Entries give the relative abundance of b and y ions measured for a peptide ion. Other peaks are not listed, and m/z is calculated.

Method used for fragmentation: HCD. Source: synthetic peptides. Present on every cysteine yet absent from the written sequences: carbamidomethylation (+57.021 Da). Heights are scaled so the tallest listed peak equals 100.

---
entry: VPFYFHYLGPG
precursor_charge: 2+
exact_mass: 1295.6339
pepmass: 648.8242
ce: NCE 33
mz: [173.092, 197.128, 230.114, 343.198, 344.197, 396.197, 477.729, 506.261, 599.290, 643.320, 790.388, 791.388, 953.452, 954.451, 1067.535, 1100.520, 1124.556, 1197.573]
abundance: [100, 31, 66, 9, 7, 15, 8, 10, 43, 15, 9, 22, 23, 22, 8, 18, 9, 7]
ann: ["y(2)", "b(2)", "y(3)", "y(4)", "b(3)", "b(6)²⁺", "b(7)²⁺", "y(5)", "y(10)²⁺", "y(6)", "y(7)", "b(6)", "y(8)", "b(7)", "b(8)", "y(9)", "b(9)", "y(10)"]

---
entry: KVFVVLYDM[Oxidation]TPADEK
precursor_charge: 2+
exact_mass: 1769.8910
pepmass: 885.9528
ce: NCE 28
mz: [147.113, 228.171, 276.155, 375.239, 391.182, 462.219, 474.307, 559.272, 573.376, 599.768, 660.320, 686.460, 772.371, 807.355, 849.523, 922.382, 964.550, 1085.446, 1111.586, 1198.530, 1212.633, 1297.598, 1380.723, 1396.667, 1495.750, 1543.735, 1624.793, 1642.803]
abundance: [9, 25, 40, 24, 15, 3, 53, 97, 67, 2, 18, 50, 5, 35, 22, 48, 13, 91, 3, 100, 15, 66, 3, 23, 12, 33, 3, 8]
ann: ["y(1)", "b(2)", "y(2)", "b(3)", "y(3)", "y(4)", "b(4)", "y(5)", "b(5)", "y(10)²⁺", "y(6)", "b(6)", "y(13)²⁺", "y(7)", "b(7)", "y(8)", "b(8)", "y(9)", "b(9)", "y(10)", "b(10)", "y(11)", "b(12)", "y(12)", "b(13)", "y(13)", "b(14)", "y(14)"]

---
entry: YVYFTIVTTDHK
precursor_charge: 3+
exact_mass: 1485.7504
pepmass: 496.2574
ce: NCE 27
mz: [147.113, 263.139, 284.172, 301.151, 350.685, 399.199, 407.227, 426.202, 457.751, 500.246, 531.285, 573.271, 601.294, 612.817, 662.351, 674.318, 700.362, 787.403, 813.446, 914.494, 1061.563]
abundance: [8, 47, 29, 12, 14, 8, 5, 10, 13, 18, 19, 3, 99, 100, 11, 13, 88, 14, 25, 50, 17]
ann: ["y(1)", "b(2)", "y(2)", "y(5)²⁺", "y(6)²⁺", "y(3)", "y(7)²⁺", "b(3)", "y(8)²⁺", "y(4)", "y(9)²⁺", "b(4)", "y(5)", "y(10)²⁺", "y(11)²⁺", "b(5)", "y(6)", "b(6)", "y(7)", "y(8)", "y(9)"]

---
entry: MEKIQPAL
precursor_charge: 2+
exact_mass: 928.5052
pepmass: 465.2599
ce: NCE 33
mz: [132.102, 203.139, 261.090, 300.192, 315.668, 364.194, 389.185, 399.713, 428.250, 502.269, 630.328, 669.429, 798.472]
abundance: [58, 37, 46, 100, 9, 25, 17, 7, 13, 42, 91, 45, 43]
ann: ["y(1)", "y(2)", "b(2)", "y(3)", "b(5)²⁺", "b(6)²⁺", "b(3)", "b(7)²⁺", "y(4)", "b(4)", "b(5)", "y(6)", "y(7)"]

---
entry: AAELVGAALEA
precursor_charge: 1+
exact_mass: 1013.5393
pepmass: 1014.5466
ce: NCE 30
mz: [143.081, 272.124, 385.208, 484.277, 541.298, 612.335, 683.372, 796.456]
abundance: [16, 74, 100, 31, 60, 91, 97, 15]
ann: ["b(2)", "b(3)", "b(4)", "b(5)", "b(6)", "b(7)", "b(8)", "b(9)"]

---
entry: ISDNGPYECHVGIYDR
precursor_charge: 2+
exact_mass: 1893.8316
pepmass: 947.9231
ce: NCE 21
mz: [175.119, 453.209, 566.293, 623.315, 704.819, 722.383, 733.330, 790.352, 847.865, 859.442, 891.381, 1019.473, 1173.463, 1272.531, 1442.637, 1465.653, 1720.727]
abundance: [17, 33, 8, 50, 17, 17, 25, 100, 33, 8, 25, 25, 8, 42, 25, 8, 25]
ann: ["y(1)", "y(3)", "y(4)", "y(5)", "y(11)²⁺", "y(6)", "y(12)²⁺", "y(13)²⁺", "y(14)²⁺", "y(7)", "y(15)²⁺", "y(8)", "b(10)", "b(11)", "b(13)", "y(12)", "b(15)"]

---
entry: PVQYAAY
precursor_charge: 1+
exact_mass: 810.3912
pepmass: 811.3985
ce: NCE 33
mz: [182.081, 197.128, 253.118, 324.155, 325.187, 487.219, 488.250, 559.287, 615.277, 630.325]
abundance: [3, 21, 6, 2, 100, 2, 30, 21, 2, 8]
ann: ["y(1)", "b(2)", "y(2)", "y(3)", "b(3)", "y(4)", "b(4)", "b(5)", "y(5)", "b(6)"]

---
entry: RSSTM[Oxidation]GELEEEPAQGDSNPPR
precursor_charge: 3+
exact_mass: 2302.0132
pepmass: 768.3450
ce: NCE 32
mz: [175.119, 244.140, 272.172, 331.172, 369.224, 383.163, 432.220, 435.707, 439.705, 471.225, 483.267, 504.227, 519.752, 568.748, 570.299, 579.255, 633.269, 636.277, 681.796, 685.326, 742.348, 765.320, 870.406, 878.404, 941.444, 1007.446, 1038.496, 1136.489, 1167.539, 1265.531, 1296.582, 1425.624, 1433.621]
abundance: [10, 2, 7, 3, 45, 6, 4, 4, 7, 2, 7, 7, 63, 5, 26, 13, 5, 5, 3, 14, 75, 49, 44, 31, 29, 32, 100, 25, 9, 66, 6, 2, 6]
ann: ["y(1)", "b(2)", "y(2)", "b(3)", "y(3)", "b(7)²⁺", "b(4)", "y(8)²⁺", "b(8)²⁺", "y(9)²⁺", "y(4)", "b(9)²⁺", "y(10)²⁺", "b(10)²⁺", "y(5)", "b(5)", "b(11)²⁺", "b(6)", "b(12)²⁺", "y(6)", "y(7)", "b(7)", "y(8)", "b(8)", "y(9)", "b(9)", "y(10)", "b(10)", "y(11)", "b(11)", "y(12)", "y(13)", "b(13)"]

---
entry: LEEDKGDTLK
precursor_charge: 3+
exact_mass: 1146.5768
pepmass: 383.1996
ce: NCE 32
mz: [147.113, 243.134, 260.197, 331.198, 361.245, 388.711, 394.177, 453.232, 476.271, 517.754, 533.293, 661.388, 776.415, 888.395, 905.457]
abundance: [100, 17, 20, 11, 30, 15, 4, 5, 8, 10, 59, 17, 22, 3, 2]
ann: ["y(1)", "b(2)", "y(2)", "y(6)²⁺", "y(3)", "y(7)²⁺", "b(7)²⁺", "y(8)²⁺", "y(4)", "y(9)²⁺", "y(5)", "y(6)", "y(7)", "b(8)", "y(8)"]

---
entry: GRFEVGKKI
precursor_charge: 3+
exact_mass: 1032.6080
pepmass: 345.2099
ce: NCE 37
mz: [132.102, 214.130, 223.160, 260.197, 361.198, 388.292, 445.313, 490.241, 544.382, 589.309, 646.331, 774.426]
abundance: [3, 100, 2, 46, 45, 4, 12, 72, 1, 2, 4, 4]
ann: ["y(1)", "b(2)", "y(4)²⁺", "y(2)", "b(3)", "y(3)", "y(4)", "b(4)", "y(5)", "b(5)", "b(6)", "b(7)"]

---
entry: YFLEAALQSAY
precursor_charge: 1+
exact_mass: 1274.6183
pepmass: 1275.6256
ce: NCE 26
mz: [182.081, 253.118, 311.139, 340.150, 424.223, 468.209, 553.266, 581.293, 624.303, 652.330, 695.340, 723.367, 808.424, 852.410, 936.483, 965.494, 1023.515, 1094.552]
abundance: [2, 1, 7, 2, 6, 8, 11, 12, 25, 6, 100, 5, 73, 5, 44, 3, 28, 14]
ann: ["y(1)", "y(2)", "b(2)", "y(3)", "b(3)", "y(4)", "b(4)", "y(5)", "b(5)", "y(6)", "b(6)", "y(7)", "b(7)", "y(8)", "b(8)", "y(9)", "b(9)", "b(10)"]

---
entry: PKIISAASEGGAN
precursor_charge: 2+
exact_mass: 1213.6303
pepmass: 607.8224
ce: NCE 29
mz: [133.061, 204.098, 226.155, 261.119, 318.141, 339.239, 447.183, 449.256, 452.323, 477.766, 506.277, 534.215, 539.355, 541.796, 605.253, 610.392, 676.290, 681.429, 763.322, 768.461, 897.504, 954.525, 1011.547, 1082.584, 1117.585]
abundance: [100, 27, 24, 10, 20, 27, 8, 4, 30, 7, 12, 16, 12, 9, 9, 19, 5, 34, 11, 14, 22, 14, 42, 50, 3]
ann: ["y(1)", "y(2)", "b(2)", "y(3)", "y(4)", "b(3)", "y(5)", "b(9)²⁺", "b(4)", "b(10)²⁺", "b(11)²⁺", "y(6)", "b(5)", "b(12)²⁺", "y(7)", "b(6)", "y(8)", "b(7)", "y(9)", "b(8)", "b(9)", "b(10)", "b(11)", "b(12)", "y(12)"]

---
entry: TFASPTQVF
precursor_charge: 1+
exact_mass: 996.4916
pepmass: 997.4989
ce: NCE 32
mz: [166.086, 249.123, 265.155, 320.160, 393.213, 407.193, 504.245, 591.314, 605.293, 678.346, 733.352, 832.420]
abundance: [42, 75, 10, 56, 16, 41, 14, 100, 9, 18, 15, 17]
ann: ["y(1)", "b(2)", "y(2)", "b(3)", "y(3)", "b(4)", "b(5)", "y(5)", "b(6)", "y(6)", "b(7)", "b(8)"]

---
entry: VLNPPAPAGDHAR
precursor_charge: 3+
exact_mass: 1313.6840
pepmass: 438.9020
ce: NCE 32
mz: [175.119, 192.111, 213.160, 246.156, 278.135, 313.654, 327.203, 362.180, 383.215, 397.699, 424.255, 446.225, 494.752, 498.242, 555.263, 626.300, 723.353, 794.390, 891.443, 988.496]
abundance: [11, 4, 37, 4, 2, 3, 9, 100, 33, 16, 1, 26, 79, 2, 16, 17, 74, 21, 49, 1]
ann: ["y(1)", "y(3)²⁺", "b(2)", "y(2)", "y(5)²⁺", "y(6)²⁺", "b(3)", "y(7)²⁺", "y(3)", "y(8)²⁺", "b(4)", "y(9)²⁺", "y(10)²⁺", "y(4)", "y(5)", "y(6)", "y(7)", "y(8)", "y(9)", "y(10)"]